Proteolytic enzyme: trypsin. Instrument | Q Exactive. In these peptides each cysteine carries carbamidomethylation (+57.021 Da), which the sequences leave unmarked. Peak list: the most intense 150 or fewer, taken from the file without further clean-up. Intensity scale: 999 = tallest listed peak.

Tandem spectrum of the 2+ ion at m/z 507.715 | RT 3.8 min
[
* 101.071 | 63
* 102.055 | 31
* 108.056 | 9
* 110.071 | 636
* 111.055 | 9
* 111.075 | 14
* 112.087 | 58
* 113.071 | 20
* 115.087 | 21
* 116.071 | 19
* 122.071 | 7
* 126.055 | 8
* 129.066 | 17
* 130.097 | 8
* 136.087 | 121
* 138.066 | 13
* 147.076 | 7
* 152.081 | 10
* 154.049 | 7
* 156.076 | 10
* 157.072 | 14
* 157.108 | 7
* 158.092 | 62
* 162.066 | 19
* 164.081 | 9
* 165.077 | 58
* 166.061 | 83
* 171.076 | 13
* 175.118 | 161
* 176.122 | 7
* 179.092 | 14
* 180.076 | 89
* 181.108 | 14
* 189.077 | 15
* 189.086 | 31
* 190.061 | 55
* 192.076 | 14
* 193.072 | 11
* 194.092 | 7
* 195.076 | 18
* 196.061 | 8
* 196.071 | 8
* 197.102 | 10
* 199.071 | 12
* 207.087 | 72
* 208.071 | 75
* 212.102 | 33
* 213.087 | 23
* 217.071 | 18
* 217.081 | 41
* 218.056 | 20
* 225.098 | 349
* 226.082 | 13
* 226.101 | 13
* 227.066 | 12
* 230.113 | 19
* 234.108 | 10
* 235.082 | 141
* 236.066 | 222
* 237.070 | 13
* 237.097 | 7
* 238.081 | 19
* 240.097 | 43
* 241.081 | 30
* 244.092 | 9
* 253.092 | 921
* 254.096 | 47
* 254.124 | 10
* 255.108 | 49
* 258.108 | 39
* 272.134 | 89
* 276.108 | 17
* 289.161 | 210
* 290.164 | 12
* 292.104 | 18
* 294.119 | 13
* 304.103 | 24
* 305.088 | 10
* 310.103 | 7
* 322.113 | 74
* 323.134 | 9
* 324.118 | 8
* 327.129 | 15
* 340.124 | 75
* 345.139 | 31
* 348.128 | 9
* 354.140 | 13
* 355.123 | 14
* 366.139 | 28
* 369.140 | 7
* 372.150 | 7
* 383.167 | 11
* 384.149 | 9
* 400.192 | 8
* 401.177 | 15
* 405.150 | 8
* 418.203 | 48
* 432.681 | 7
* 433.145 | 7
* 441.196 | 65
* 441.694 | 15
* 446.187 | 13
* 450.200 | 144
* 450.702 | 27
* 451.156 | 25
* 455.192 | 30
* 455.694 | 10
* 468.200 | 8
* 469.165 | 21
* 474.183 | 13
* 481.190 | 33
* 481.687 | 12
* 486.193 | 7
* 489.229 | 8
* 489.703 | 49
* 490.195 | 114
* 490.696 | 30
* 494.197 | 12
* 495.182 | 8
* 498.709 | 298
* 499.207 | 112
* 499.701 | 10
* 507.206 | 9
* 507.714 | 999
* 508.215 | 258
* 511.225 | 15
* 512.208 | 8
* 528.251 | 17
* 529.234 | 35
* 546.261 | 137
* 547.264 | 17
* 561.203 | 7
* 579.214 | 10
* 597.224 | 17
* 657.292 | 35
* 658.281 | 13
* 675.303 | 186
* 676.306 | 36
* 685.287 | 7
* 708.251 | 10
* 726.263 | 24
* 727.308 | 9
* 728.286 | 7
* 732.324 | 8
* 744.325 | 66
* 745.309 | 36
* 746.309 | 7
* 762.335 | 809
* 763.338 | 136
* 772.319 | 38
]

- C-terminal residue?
  Arginine (R).

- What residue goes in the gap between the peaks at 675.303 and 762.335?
  The interval measures 87.032 and matches serine (S), residue mass 87.032.

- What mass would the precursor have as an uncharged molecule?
  The expression (m/z − 1.00728) × 2 evaluates to 1013.415 Da.

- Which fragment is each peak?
  101.071 -> immonium Q, 102.055 -> immonium E, 110.071 -> immonium H, 111.075 -> immonium H isotope, 112.087 -> immonium R-NH3, 157.108 -> y1-H2O, 158.092 -> y1-NH3, 175.118 -> y1, 176.122 -> y1 isotope, 189.086 -> internal SE-CO, 199.071 -> internal SE-H2O, 217.081 -> internal SE, 225.098 -> a2, 226.082 -> b4-H2O++, 226.101 -> a2 isotope, 230.113 -> internal EQ-CO, 235.082 -> b2-H2O, 240.097 -> internal EQ-H2O, 244.092 -> internal EN, 253.092 -> b2, 254.096 -> b2 isotope, 258.108 -> internal EQ, 272.134 -> y2-NH3, 289.161 -> y2, 290.164 -> y2 isotope, 322.113 -> b3-H2O, 327.129 -> internal SEQ-H2O, 340.124 -> b3, 345.139 -> internal SEQ, 354.140 -> internal HSE, 355.123 -> b6-NH3++, 372.150 -> internal QEN, 400.192 -> y3-H2O, 401.177 -> y3-NH3, 418.203 -> y3, 441.196 -> y7-H2O++, 441.694 -> y7-H2O++ isotope, 450.200 -> y7++, 450.702 -> y7++ isotope, 451.156 -> b4-H2O, 469.165 -> b4, 474.183 -> internal SEQE, 498.709 -> precursor-H2O++, 499.207 -> precursor-H2O++ isotope, 507.714 -> precursor++, 508.215 -> precursor++ isotope, 528.251 -> y4-H2O, 529.234 -> y4-NH3, 546.261 -> y4, 547.264 -> y4 isotope, 579.214 -> b5-H2O, 597.224 -> b5, 657.292 -> y5-H2O, 658.281 -> y5-NH3, 675.303 -> y5, 676.306 -> y5 isotope, 708.251 -> b6-H2O, 726.263 -> b6, 744.325 -> y6-H2O, 745.309 -> y6-NH3, 746.309 -> y6-NH3 isotope, 762.335 -> y6, 763.338 -> y6 isotope

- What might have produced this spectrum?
  DHSEQENR
How sure: very high